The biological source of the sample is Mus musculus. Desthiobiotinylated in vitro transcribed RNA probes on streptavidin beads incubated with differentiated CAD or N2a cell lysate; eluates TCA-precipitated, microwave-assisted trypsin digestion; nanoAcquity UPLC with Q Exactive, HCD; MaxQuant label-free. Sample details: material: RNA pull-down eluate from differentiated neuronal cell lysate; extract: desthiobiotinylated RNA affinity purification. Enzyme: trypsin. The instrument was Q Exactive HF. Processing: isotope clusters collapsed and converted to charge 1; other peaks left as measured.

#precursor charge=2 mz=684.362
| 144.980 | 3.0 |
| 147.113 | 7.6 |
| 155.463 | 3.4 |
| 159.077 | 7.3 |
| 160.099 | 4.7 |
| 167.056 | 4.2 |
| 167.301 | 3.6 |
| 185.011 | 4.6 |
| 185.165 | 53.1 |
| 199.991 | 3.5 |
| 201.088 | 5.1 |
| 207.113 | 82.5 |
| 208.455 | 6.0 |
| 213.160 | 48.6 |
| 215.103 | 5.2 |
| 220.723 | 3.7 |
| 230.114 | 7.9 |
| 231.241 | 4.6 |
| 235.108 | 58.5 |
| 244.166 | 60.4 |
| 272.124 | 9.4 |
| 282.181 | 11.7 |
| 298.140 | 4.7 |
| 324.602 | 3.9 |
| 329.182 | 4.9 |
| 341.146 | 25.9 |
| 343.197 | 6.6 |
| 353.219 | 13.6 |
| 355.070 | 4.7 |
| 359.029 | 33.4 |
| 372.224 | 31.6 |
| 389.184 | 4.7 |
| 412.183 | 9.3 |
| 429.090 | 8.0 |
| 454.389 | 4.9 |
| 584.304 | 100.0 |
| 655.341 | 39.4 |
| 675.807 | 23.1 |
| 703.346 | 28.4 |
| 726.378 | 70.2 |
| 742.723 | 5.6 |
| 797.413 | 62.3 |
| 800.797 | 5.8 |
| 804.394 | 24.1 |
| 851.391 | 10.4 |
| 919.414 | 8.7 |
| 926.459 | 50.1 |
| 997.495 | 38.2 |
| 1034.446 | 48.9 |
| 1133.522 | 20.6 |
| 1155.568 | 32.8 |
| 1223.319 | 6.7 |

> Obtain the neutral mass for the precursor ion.
It is 1366.709 Da, since (m/z − 1.00728) × 2 gives that value.

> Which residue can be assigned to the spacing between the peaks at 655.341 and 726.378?
The distance between the peaks is 71.037, which fits the residue mass of alanine (A), 71.037.

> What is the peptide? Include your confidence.
VLSAAEAAAPDGAPK
Certainty: very strong
Alternatives: none found

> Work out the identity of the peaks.
  147.11 y1
  159.08 SA internal
  185.17 a2
  201.09 AE internal
  213.16 b2
  230.11 SAA internal
  244.17 y2
  272.12 AAE internal
  282.18 b3-H2O
  341.15 APDG internal
  343.20 LSAA internal
  353.22 b4-H2O
  372.22 y4
  584.30 y6
  655.34 y7
  726.38 y8
  797.41 y9
  926.46 y10
  997.50 y11
  1155.57 y13

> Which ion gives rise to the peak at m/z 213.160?
m/z 213.160 represents b2, namely the first 2 residues (VL), charge 1+.